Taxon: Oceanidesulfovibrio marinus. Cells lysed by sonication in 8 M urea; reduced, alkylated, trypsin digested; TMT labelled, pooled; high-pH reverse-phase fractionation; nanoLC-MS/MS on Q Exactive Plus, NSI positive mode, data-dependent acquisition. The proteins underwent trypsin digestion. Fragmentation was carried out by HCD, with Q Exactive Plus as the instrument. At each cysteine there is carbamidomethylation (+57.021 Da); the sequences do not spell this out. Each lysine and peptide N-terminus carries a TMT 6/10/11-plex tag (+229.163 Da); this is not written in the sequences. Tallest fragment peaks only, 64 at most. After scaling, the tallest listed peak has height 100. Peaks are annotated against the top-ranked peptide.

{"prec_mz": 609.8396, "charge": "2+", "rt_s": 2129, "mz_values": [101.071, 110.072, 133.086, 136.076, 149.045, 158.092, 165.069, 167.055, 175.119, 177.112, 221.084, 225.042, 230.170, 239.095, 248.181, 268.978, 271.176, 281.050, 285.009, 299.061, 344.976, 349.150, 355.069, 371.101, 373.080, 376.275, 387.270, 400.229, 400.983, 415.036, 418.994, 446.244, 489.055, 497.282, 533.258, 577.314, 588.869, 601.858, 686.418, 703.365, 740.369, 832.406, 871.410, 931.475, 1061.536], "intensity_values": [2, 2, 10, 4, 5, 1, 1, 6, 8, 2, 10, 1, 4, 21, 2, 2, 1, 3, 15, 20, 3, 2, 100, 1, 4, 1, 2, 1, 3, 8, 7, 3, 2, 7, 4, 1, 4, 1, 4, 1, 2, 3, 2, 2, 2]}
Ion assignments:
m/z 158.092: y1-17
m/z 175.119: y1
m/z 230.170: intact tag
m/z 271.176: y2-17
m/z 387.270: y3
m/z 533.258: b3
m/z 686.418: y6
m/z 703.365: b5
m/z 832.406: b6
m/z 931.475: b7
Hits:
* GMDGIEVLR [0.75]